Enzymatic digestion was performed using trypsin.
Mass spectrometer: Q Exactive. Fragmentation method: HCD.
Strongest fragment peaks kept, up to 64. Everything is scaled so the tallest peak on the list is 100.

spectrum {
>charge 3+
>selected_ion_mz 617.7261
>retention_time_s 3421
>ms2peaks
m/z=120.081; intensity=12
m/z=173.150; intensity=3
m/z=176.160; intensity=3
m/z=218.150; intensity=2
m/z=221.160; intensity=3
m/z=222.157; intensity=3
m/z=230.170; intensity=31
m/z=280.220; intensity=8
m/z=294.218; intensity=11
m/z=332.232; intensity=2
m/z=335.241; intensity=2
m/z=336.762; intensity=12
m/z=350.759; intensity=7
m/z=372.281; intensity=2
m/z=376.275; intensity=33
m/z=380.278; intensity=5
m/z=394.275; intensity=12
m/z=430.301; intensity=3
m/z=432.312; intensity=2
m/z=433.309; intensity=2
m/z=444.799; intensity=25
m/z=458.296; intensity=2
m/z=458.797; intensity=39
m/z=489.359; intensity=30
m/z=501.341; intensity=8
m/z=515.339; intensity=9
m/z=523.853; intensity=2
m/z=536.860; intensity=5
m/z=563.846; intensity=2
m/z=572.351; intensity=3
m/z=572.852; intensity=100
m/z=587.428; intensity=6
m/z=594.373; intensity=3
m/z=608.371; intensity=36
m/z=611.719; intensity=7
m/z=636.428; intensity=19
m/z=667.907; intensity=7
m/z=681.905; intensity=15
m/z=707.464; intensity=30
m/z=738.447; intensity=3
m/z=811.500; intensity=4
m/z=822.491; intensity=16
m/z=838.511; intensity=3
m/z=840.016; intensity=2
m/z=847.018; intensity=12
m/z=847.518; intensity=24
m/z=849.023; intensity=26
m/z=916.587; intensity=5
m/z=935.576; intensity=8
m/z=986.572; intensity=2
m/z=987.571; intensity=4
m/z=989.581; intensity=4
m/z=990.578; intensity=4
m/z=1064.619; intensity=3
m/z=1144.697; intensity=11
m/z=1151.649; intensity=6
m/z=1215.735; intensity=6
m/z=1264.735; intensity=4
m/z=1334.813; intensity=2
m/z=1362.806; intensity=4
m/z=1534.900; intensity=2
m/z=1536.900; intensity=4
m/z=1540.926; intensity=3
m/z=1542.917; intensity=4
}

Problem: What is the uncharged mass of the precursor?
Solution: Computed: 1850.156 Da. Method: (m/z − 1.00728) × 3.

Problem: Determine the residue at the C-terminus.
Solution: That is lysine (K).

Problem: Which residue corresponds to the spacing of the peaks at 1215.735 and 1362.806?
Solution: Taking the difference yields 147.071, in agreement with phenylalanine (F), residue mass 147.068.

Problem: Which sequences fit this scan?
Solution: {"[TMT6plex]-K[TMT6plex]ISELDAFLK[TMT6plex]": "confident, 99%"}

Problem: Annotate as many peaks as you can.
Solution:
120.081 → imm(F)
230.170 → cleaved tag
294.218 → b1²⁺
350.759 → b2²⁺
376.275 → y1
394.275 → b3²⁺
458.797 → b4²⁺
489.359 → y2
515.339 → b5²⁺
563.846 → b6-H2O²⁺
572.852 → b6²⁺
587.428 → b1
608.371 → b7²⁺
611.719 → precursor-H2O³⁺
636.428 → y3
681.905 → b8²⁺
707.464 → y4
738.447 → b9²⁺
822.491 → y5
916.587 → b4
935.576 → y6
1064.619 → y7
1144.697 → b6
1151.649 → y8
1215.735 → b7
1264.735 → y9
1334.813 → a8
1362.806 → b8

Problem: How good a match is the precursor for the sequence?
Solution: That is an error of +4.3 ppm, since the calculated m/z is 617.7235.